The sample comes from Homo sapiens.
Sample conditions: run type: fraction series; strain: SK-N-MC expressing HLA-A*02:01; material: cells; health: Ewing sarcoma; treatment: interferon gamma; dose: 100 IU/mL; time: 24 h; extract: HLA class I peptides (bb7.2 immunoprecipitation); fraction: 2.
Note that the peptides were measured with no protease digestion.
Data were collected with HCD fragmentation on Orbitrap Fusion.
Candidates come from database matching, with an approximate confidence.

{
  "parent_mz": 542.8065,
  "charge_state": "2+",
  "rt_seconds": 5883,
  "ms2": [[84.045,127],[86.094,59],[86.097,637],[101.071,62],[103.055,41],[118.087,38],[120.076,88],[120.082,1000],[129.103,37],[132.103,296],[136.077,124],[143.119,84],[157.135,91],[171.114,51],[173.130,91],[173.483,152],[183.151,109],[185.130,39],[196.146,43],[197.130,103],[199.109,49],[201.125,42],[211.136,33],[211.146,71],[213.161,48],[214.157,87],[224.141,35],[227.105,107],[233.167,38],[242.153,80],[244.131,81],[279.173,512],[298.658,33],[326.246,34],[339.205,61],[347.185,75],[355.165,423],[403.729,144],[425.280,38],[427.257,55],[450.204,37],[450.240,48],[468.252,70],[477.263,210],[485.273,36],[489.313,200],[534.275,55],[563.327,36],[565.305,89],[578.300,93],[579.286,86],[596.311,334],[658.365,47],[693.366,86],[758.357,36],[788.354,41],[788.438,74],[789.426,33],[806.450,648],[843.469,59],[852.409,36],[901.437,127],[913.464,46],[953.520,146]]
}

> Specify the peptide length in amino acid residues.
Its length is 9 residues.

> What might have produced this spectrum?
QLPEQPLFL
Estimated probability: 0.99

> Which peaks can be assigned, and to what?
120.082 [Imm-F] | 806.450 [b7] | 86.097 [Imm-L/I] | 279.173 [y2] | 355.165 [int PEQ] | 596.311 [b5] | 132.103 [y1] | 489.313 [y4] | 953.520 [b8] | 84.045 [Imm-E-H2O] | 183.151 [int LP-CO] | 227.105 [int PE] | 578.300 [b5-H2O] | 565.305 [int PEQPL] | 214.157 [a2] | 693.366 [b6] | 579.286 [b5-NH3] | 242.153 [b2] | 788.438 [b7-H2O] | 211.146 [int LP] | 468.252 [b4] | 101.071 [a1] | 339.205 [b3] | 843.469 [y7] | 199.109 [int PE-CO] | 450.240 [b4-H2O] | 224.141 [b2-H2O] | 789.426 [b7-NH3]